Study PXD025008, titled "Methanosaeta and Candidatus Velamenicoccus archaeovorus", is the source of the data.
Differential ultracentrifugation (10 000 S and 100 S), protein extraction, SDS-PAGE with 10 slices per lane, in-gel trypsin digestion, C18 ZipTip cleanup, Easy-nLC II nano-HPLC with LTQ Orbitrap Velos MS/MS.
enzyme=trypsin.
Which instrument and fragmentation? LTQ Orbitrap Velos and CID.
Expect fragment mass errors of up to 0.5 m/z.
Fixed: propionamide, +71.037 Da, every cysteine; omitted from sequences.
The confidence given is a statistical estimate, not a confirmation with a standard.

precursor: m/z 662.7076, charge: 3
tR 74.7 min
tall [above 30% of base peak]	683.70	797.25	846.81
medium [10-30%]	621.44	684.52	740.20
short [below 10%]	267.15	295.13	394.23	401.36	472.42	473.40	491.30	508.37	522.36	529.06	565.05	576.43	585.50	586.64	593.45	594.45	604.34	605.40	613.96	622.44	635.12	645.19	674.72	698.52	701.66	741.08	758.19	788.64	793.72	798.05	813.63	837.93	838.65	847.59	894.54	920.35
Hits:
#1 FFVNIPPDDKDLLALLR (confidence 99%)
Modifications: none
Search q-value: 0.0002
Matched peaks: 267.15 a2 | 295.13 b2 | 472.42 y4 | 473.40 y4 isotope | 529.06 y9 2+ | 585.50 y5 | 586.64 y5 isotope | 593.45 a5 | 604.34 b5-NH3 | 605.40 b5-NH3 isotope | 621.44 b5 | 622.44 b5 isotope | 635.12 y11 2+ | 683.70 y12 2+ | 701.66 b12 2+ | 740.20 y13 2+ | 758.19 b13 2+ | 797.25 y14 2+ | 846.81 y15 2+ | 920.35 y16 2+